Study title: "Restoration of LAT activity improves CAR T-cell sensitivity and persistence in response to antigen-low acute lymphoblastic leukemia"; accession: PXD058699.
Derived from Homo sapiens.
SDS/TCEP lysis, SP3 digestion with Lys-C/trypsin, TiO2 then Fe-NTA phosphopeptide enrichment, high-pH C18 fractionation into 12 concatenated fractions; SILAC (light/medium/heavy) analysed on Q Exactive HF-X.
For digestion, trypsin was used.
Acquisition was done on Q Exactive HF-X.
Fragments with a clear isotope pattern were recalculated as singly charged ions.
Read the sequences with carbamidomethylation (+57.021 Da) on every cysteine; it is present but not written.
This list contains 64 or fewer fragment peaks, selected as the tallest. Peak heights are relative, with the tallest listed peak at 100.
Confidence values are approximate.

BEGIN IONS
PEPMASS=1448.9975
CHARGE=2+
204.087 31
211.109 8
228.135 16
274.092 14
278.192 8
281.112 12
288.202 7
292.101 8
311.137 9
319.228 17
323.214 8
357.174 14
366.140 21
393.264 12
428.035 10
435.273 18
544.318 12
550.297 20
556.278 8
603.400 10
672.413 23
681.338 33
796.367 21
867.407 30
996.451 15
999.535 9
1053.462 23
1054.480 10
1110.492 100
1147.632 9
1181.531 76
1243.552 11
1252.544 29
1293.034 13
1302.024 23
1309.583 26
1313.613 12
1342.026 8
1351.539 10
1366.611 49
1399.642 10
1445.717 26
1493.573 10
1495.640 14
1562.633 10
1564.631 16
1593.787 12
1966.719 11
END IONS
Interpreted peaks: 288.202 = y(2) +LR; 435.273 = y(3) +F; 550.297 = y(4) +D; 681.338 = y(5) +M; 796.367 = y(6) +D; 867.407 = y(7) +A; 996.451 = y(8) +E; 1053.462 = y(9) +G; 1110.492 = y(10) +G; 1181.531 = y(11) +A; 1252.544 = y(12) +A; 1309.583 = y(13) +G; 1366.611 = y(14) +G; 1495.640 = y(15) +E; 228.135 = b(2) +VQ; 357.174 = b(3) +E; 556.278 = b(5) +AQ; 211.109 = b(2)-NH3
Top hit: VQEAQDS[+79.9663]DS[+79.9663]DS[+79.9663]EGGAAGGEADMDFLR
P(correct): 0.90
Mods: phosphorylation on S7, phosphorylation on S9 and phosphorylation on S11
Elemental formula: C105H164N31O57P3S
Calculated monoisotopic mass: 2895.9821 Da
Mass error: -0.6 ppm
Bonds covered: 17 of 25
Organism: Homo sapiens